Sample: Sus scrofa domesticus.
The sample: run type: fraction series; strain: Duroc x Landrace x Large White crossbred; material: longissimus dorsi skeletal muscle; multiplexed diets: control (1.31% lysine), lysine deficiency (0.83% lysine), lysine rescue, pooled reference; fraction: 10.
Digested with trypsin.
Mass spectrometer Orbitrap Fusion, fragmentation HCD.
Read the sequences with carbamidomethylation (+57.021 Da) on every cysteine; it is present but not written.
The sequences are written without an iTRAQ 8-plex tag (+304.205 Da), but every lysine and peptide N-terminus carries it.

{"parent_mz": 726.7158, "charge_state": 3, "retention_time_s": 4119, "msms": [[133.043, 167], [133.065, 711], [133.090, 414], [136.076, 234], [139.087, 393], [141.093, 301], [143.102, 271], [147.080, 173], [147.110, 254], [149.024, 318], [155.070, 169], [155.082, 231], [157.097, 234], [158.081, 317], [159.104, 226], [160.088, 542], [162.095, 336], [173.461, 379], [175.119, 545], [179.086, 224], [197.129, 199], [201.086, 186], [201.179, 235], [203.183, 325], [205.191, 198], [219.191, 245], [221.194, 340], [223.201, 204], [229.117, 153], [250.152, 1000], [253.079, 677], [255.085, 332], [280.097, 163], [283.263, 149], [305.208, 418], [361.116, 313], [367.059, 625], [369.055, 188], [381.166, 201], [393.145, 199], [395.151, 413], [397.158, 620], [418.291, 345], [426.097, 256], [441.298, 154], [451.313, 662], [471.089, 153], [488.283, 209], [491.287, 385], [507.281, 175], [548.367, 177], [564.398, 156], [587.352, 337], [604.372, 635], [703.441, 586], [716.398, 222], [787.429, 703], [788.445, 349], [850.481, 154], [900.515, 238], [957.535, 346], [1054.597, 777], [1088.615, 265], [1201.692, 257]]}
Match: WLVM(ox)CNPGLAEVIAER (99%)
Chemical formula: C89[13C]7H156N25[15N]O27S2
Calculated monoisotopic mass: 2177.1280 Da
Share of listed intensity explained: 25%
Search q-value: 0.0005
Measured neutral mass: 2177.126 Da
Order not fixed by the main ion series: C5-N6, I13-E15
What each peak is: y1 175.119; y4 488.283; y5 587.352; y6 716.398; y7 787.429; y8 900.515; y9 957.535; y10 1054.597; b1 491.287; b2 604.372; b3 703.441; b4 850.481; imm C(cam) 133.043